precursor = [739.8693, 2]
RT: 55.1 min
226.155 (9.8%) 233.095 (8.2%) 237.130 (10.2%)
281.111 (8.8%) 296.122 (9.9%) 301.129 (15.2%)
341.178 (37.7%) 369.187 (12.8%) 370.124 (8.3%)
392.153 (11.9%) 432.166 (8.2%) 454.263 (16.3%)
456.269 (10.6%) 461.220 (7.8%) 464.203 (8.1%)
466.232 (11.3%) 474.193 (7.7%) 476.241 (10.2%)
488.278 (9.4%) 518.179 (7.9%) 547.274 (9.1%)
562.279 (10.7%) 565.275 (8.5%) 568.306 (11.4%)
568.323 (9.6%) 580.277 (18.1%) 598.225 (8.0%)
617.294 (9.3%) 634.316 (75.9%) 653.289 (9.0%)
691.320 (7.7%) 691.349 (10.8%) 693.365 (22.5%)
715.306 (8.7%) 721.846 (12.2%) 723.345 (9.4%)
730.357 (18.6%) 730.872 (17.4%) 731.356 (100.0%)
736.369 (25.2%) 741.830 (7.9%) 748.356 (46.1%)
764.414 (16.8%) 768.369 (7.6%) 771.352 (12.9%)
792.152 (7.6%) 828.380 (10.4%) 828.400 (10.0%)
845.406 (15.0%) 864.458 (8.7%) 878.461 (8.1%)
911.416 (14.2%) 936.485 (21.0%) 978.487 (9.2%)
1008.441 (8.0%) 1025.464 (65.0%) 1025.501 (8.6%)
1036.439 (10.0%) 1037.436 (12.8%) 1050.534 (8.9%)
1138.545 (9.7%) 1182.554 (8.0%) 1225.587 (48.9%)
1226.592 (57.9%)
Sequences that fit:
1) [+26.0157]-VQSINYNPFDQK, probability 85%
Calculated mass: 1477.7201 Da
Cleavages seen: 6 of 11
Protein: Olfactomedin-4 (OLFM4, Q6UX06)
Neutral mass: 1477.724 Da
Annotated peaks:
226.155  a_2
341.178  b_3
392.153  int. NYN
454.263  b_4
474.193  int. NPFD
568.306  b_5
617.294  y_5-17
634.316  y_5
730.357  y_6-18
731.356  precursor-17(2+)
748.356  y_6
828.380  b_7-17
845.406  b_7
911.416  y_7
1008.441  y_8-17
1025.464  y_8
1138.545  y_9
1225.587  y_10
1226.592  y_10 13C

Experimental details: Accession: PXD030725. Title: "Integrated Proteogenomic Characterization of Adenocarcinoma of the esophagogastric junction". Taxon: Homo sapiens. The peptides come from proteins digested with trypsin. The experiment used autoflex as its mass spectrometer.